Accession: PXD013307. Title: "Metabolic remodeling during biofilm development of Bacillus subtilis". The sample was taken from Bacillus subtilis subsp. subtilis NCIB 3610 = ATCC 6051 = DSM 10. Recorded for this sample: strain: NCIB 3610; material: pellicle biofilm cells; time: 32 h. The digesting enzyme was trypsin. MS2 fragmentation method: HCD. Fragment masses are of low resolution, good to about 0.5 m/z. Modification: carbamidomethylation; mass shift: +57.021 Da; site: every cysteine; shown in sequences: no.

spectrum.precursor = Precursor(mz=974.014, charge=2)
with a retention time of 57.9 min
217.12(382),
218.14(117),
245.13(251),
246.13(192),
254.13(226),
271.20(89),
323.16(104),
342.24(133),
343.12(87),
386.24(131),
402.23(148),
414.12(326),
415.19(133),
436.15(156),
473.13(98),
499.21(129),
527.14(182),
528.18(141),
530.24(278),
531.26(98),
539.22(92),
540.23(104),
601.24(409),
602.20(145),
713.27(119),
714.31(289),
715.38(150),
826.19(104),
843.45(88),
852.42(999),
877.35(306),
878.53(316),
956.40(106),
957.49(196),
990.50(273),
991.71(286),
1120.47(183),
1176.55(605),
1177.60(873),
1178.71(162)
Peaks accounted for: a2 at 217.12, b2 at 245.13, y2 at 246.13, b3 at 342.24, y4 at 402.23, y5 at 473.13, y6 at 530.24, y6 M+1 at 531.26, y7 at 601.24, y7 M+1 at 602.20, y8 at 714.31, y8 M+1 at 715.38, y17++ at 852.42, y9 at 877.35, b9 at 957.49, y10 at 990.50, y12 at 1176.55
Proposed sequence: MLPVGCIGELYIAGAGVAR (almost certain)
Modified residues: only the fixed ones
Chemical formula: C86H143N23O24S2
Share of listed intensity explained: 54%
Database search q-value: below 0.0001
Protein match: Plipastatin synthase subunit D (ppsD, P94459)
Residues: 1830-1848
Taxon: Bacillus subtilis
Observed mass: 1946.013 Da